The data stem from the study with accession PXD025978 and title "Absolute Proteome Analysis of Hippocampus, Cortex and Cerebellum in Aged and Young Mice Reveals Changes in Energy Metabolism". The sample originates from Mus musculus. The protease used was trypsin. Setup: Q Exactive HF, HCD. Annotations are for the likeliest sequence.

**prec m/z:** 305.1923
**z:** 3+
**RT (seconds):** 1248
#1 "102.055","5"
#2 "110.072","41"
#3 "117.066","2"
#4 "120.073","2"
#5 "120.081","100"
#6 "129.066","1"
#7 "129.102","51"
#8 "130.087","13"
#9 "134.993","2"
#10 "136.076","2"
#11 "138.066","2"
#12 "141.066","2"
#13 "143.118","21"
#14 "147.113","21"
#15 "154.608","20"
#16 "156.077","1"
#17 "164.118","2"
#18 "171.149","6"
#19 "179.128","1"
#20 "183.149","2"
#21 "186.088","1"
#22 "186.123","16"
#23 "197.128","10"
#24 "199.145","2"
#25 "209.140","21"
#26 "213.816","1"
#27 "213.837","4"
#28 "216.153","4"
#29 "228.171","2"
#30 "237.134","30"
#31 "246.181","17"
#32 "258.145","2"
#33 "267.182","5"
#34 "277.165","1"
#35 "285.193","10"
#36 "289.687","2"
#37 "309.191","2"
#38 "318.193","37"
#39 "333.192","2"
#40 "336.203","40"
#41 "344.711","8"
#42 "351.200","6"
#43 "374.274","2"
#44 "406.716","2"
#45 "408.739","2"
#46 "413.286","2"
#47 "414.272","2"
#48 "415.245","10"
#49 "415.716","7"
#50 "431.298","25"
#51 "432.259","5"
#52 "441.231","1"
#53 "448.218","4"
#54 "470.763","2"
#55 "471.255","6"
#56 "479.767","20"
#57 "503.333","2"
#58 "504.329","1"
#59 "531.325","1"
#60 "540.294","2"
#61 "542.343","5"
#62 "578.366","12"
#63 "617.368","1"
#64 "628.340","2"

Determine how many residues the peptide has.
It has 8 residues.

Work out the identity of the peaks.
{"120.08": "imm F", "129.10": "y1-H2O", "110.07": "imm H", "336.20": "b3", "318.19": "b3-H2O", "237.13": "b2", "431.30": "y4", "147.11": "y1", "209.14": "a2", "246.18": "y2", "186.12": "int(GK)", "130.09": "y1-NH3", "578.37": "y5", "285.19": "int(GKV)", "171.15": "int(VV-CO)", "432.26": "int(VFGK)", "216.15": "y4(2+)", "374.27": "y3", "333.19": "int(FGK)", "228.17": "y2-H2O", "289.69": "y5(2+)", "414.27": "y4-NH3", "540.29": "b5", "413.29": "y4-H2O", "199.15": "int(VV)", "179.13": "y3-NH3(2+)"}

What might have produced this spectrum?
HVVFGKVK (very high)